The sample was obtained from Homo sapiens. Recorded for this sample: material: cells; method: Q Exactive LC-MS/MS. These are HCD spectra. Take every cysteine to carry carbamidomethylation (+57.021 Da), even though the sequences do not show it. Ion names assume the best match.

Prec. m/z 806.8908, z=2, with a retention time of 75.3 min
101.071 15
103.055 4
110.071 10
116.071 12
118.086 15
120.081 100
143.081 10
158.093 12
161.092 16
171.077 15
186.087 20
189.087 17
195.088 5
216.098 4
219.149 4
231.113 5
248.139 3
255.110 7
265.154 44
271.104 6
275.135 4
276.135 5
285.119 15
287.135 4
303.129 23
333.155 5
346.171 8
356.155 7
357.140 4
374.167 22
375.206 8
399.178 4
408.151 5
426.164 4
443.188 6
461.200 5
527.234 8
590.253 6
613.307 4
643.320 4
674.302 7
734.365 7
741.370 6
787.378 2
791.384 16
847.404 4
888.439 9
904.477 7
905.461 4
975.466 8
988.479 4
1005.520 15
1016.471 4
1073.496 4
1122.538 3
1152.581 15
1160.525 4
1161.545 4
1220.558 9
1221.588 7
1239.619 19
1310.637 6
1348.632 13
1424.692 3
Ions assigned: 118.086: y_1 +V | 265.154: y_2 +F | 734.365: y_6 | 791.384: y_7 +G | 904.477: y_8 +L | 1005.520: y_9 +T | 1152.581: y_10 +F | 1239.619: y_11 +S | 1310.637: y_12 +A | 1424.692: y_13 +N | 189.087: b_2 +ST | 303.129: b_3 +N | 374.167: b_4 +A | 461.200: b_5 +S | 1016.471: b_10 | 1073.496: b_11 +G | 1220.558: b_12 +F | 1348.632: b_13 +Q | 375.206: y_3-18 | 988.479: y_9-17 | 1221.588: y_11-18 | 171.077: b_2-18 | 285.119: b_3-18 | 356.155: b_4-18 | 357.140: b_4-17 | 443.188: b_5-18 | 590.253: b_6-18 | 161.092: a_2 | 275.135: a_3 | 346.171: a_4 | 158.093: int(NA-28) | 186.087: int(NA) | 195.088: int(GH) | 216.098: int(TN) | 248.139: int(FQ-28) | 276.135: int(FQ) | 287.135: int(TNA) | 333.155: int(GFQ) | 399.178: int(GHGF) | 101.071: immonium Q | 110.071: immonium H | 120.081: immonium F
Candidate: STNASFTLGHGFQFV
Estimated confidence: secure
Mods: none
Formula: C74H105N19O22
Monoisotopic mass: 1611.7682 Da
Matched intensity: 81%
Cleavages seen: 13 of 14
Taxon: Homo sapiens
Observed mass: 1611.767 Da
Stretches of unproven order: S1-T2